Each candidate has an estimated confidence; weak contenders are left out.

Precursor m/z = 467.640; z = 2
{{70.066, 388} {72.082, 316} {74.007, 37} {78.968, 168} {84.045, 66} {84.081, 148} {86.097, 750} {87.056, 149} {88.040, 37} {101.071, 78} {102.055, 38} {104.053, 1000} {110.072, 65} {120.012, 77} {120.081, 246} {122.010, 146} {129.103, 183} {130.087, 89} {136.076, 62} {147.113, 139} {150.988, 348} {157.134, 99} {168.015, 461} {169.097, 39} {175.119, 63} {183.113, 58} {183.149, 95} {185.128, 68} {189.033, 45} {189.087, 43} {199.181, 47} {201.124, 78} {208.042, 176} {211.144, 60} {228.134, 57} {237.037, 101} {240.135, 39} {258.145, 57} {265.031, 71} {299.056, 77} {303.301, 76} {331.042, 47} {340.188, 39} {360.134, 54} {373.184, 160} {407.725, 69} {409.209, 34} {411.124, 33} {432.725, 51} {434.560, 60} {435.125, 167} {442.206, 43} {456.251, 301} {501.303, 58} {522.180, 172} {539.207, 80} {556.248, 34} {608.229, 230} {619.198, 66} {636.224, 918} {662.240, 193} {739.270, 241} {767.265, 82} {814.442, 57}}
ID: RSEC[Methylthio]NMC[Methylthio] [90%]
PTMs: methylthio (MMTS) blocking on C4 and methylthio (MMTS) blocking on C7
Formula: C31H55N11O12S5
From protein: Zinc finger Ran-binding domain-containing protein 2 (Zranb2, Q9R020)
Protein positions: 82-88
Organism: Mus musculus
Specificity: one end was not made by the enzyme
Order not fixed by the main ion series: R1-E3
Assignments:
{{70.066, 388}[?] {72.082, 316}[?] {74.007, 37}[?] {78.968, 168}[?] {84.045, 66}[Imm-E-H2O] {84.081, 148}[?] {86.097, 750}[?] {87.056, 149}[Imm-N] {88.040, 37}[?] {101.071, 78}[?] {102.055, 38}[Imm-E] {104.053, 1000}[Imm-M] {110.072, 65}[?] {120.012, 77}[?] {120.081, 246}[?] {122.010, 146}[?] {129.103, 183}[?] {130.087, 89}[?] {136.076, 62}[?] {147.113, 139}[?] {150.988, 348}[?] {157.134, 99}[?] {168.015, 461}[y1] {169.097, 39}[?] {175.119, 63}[?] {183.113, 58}[?] {183.149, 95}[?] {185.128, 68}[?] {189.033, 45}[?] {189.087, 43}[?] {199.181, 47}[?] {201.124, 78}[?] {208.042, 176}[?] {211.144, 60}[?] {228.134, 57}[?] {237.037, 101}[?] {240.135, 39}[?] {258.145, 57}[?] {265.031, 71}[?] {299.056, 77}[y2] {303.301, 76}[?] {331.042, 47}[?] {340.188, 39}[?] {360.134, 54}[?] {373.184, 160}[b3] {407.725, 69}[?] {409.209, 34}[?] {411.124, 33}[?] {432.725, 51}[?] {434.560, 60}[?] {435.125, 167}[?] {442.206, 43}[?] {456.251, 301}[?] {501.303, 58}[?] {522.180, 172}[b4] {539.207, 80}[?] {556.248, 34}[?] {608.229, 230}[a5] {619.198, 66}[b5-NH3] {636.224, 918}[b5] {662.240, 193}[?] {739.270, 241}[a6] {767.265, 82}[b6] {814.442, 57}[?]}

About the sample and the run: Biological source: Mus musculus. Sample conditions: strain: TSGFP trophoblast stem cell line; material: trophoblast stem cells; genotype: Tbl1x-3xFlag overexpression; treatment: PD0325901; dose: 3 µM; extract: anti-FLAG co-immunoprecipitation of nuclear extract, on-bead digest; method: Q Exactive HF. Proteins were proteolysed with trypsin. Fragmented by HCD.